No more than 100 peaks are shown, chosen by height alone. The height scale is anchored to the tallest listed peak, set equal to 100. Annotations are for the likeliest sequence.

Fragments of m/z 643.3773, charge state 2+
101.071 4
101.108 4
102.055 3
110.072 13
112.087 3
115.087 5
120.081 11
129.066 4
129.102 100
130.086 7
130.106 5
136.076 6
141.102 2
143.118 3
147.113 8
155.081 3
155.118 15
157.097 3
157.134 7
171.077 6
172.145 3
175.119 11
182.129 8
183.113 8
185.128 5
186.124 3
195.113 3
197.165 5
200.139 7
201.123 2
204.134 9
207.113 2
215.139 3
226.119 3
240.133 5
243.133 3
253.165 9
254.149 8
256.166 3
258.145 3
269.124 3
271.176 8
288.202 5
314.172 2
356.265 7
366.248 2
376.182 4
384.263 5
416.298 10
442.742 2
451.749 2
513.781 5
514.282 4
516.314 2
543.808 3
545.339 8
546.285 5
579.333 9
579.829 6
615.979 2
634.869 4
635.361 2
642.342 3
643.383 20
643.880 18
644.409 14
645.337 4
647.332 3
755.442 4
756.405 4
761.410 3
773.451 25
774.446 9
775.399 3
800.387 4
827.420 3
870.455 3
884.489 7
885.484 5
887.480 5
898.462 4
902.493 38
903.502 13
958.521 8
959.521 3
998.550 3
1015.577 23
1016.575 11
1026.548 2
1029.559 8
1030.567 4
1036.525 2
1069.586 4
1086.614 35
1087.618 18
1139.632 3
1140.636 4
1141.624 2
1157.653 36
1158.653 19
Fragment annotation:
ion	m/z
a1	101.11
imm E	102.06
imm R-NH3	112.09
y1-H2O	129.10
y1-NH3	130.09
y1-H2O isotope	130.11
y1	147.11
int AL-CO	157.13
a2	172.15
b2-H2O	182.13
b2-NH3	183.11
int AL	185.13
b2	200.14
int LE-CO	215.14
int LE	243.13
b3-H2O	253.17
b3-NH3	254.15
int AAL	256.17
b3	271.18
int ALE	314.17
a4	356.27
b4-H2O	366.25
b4	384.26
y3	416.30
y7-H2O++	442.74
y7++	451.75
b9++	513.78
b9++ isotope	514.28
y9++	543.81
y4	545.34
y10++	579.33
p-NH3++	634.87
y6-H2O	755.44
y6	773.45
b8	870.46
y7-H2O	884.49
y7-H2O isotope	885.48
y7	902.49
y7 isotope	903.50
y8-NH3	998.55
y8	1015.58
y8 isotope	1016.58
b9	1026.55
y9-NH3	1069.59
y9	1086.61
y9 isotope	1087.62
b10	1139.63
y10-NH3	1140.64
y10	1157.65
y10 isotope	1158.65
Sequences that fit: {"KAALEEVERLK": "confident"}
Mods: none
Elemental formula: C56H100N16O18
Source protein: Plectin (PLEC, Q15149)
Taxon: Homo sapiens
Order taken from the database: E6-V7

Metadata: Origin (species): Homo sapiens. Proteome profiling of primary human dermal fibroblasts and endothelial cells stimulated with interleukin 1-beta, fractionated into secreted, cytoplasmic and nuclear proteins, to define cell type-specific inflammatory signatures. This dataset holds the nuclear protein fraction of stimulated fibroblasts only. Recorded for this sample: material: fibroblast cells; treatment: interleukin 1-beta; extract: nuclear protein fraction; method: data-dependent LC-MS/MS, Q Exactive, label-free. The peptides result from digestion with trypsin. Fragment ions were generated by HCD.